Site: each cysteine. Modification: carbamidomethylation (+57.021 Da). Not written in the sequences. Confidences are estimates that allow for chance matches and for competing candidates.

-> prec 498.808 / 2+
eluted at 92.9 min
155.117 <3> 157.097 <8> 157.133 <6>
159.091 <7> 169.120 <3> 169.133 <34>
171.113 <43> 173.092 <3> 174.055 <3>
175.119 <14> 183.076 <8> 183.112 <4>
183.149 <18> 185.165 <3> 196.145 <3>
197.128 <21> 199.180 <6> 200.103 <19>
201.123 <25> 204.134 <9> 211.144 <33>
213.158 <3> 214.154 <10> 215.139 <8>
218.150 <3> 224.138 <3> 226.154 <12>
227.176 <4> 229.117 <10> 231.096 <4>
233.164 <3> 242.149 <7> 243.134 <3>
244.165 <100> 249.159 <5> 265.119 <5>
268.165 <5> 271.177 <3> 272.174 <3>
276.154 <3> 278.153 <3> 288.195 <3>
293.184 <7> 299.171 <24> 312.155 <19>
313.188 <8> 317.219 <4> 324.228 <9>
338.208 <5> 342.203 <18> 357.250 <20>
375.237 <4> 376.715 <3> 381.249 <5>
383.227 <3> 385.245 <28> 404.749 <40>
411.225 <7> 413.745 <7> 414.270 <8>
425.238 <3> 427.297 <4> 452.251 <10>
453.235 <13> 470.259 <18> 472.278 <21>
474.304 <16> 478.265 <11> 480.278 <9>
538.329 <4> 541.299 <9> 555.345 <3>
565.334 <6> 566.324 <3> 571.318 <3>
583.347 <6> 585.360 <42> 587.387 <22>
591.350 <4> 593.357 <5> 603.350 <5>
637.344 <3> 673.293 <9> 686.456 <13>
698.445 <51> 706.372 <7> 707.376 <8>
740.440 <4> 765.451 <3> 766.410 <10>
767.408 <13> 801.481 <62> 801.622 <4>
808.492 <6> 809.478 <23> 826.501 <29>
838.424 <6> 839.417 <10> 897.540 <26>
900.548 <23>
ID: VAQILDIPK (very strong, 99%)
Chemical formula: C46H81N11O13; Source protein: Arginine biosynthesis bifunctional protein ArgJ (argJ, O67100); Location: 88-96; Measured neutral mass: 995.601 Da
Annotation: y2+ at 244.165 | y6+ at 698.445 | b2+ at 171.113 | y5+ at 585.360 | y7-H2O++ at 404.749 | y7+ at 826.501 | y8+ at 897.540 | b3+ at 299.171 | y7-NH3+ at 809.478 | y4+ at 472.278 | y3+ at 357.250 | internal-QILD at 470.259 | internal-ILD at 342.203 | y2-H2O+ at 226.154 | internal-AQI at 313.188 | y5++ at 293.184 | y7-H2O+ at 808.492 | a3+ at 271.177

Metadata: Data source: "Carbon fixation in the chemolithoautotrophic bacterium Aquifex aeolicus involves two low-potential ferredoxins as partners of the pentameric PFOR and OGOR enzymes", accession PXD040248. The sample analysed here came from Aquifex aeolicus. Experimental condition: strain: VF5; material: cells; medium: SME mineral medium with thiosulfate under H2/CO2; time: late exponential phase; extract: total protein extract (5% SDS), S-Trap digestion. Peptides were produced with trypsin as the protease. MS2 spectra: HCD, acquired on Q Exactive.